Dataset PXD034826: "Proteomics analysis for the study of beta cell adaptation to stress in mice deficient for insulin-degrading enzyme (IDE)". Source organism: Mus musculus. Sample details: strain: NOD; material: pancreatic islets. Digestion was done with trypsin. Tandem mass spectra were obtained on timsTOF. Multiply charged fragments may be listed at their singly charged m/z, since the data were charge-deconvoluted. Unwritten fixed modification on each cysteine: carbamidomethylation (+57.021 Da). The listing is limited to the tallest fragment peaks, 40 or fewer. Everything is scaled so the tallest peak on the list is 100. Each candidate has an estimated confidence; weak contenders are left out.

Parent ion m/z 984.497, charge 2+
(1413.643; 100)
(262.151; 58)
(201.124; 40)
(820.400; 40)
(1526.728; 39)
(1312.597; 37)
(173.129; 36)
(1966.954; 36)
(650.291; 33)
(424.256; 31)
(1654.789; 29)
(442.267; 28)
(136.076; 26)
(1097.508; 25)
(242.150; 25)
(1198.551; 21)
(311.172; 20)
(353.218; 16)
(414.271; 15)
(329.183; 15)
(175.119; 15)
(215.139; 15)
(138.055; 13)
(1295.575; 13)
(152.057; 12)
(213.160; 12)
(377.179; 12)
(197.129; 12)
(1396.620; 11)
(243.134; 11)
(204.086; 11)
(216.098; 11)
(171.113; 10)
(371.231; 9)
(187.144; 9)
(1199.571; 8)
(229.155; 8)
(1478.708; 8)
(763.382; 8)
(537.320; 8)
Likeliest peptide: SIIGAITNTNYGICLDSR
Confidence in the match: firm, 99%
Modified residues: only the fixed ones
Formula: C83H138N24O29S
Bonds covered: 14 of 17
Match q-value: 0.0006
From protein: Colipase (Clps, Q9CQC2)
Residues: 92-109
Measured neutral mass: 1966.979 Da
Residues the ladder does not order: S1-I2, N10-Y11, C14-L15
Annotated peaks: imm(Y) (136.076), int IG (171.113), a2 (173.129), y1 (175.119), int IT-CO (187.144), int IT-H2O (197.129), b2 (201.124), int IT (215.139), int TN (216.098), int IGA (242.150), y2 (262.151), int ITN-H2O (311.172), int ITN (329.183), b4-H2O (353.218), b4 (371.231), y3 (377.179), a5 (414.271), b5-H2O (424.256), b5 (442.267), y5 (650.291), y6 (763.382), y7 (820.400), y9 (1097.508), y10 (1198.551), y11-NH3 (1295.575), y11 (1312.597), y12-NH3 (1396.620), y12 (1413.643), y13 (1526.728), y15 (1654.789)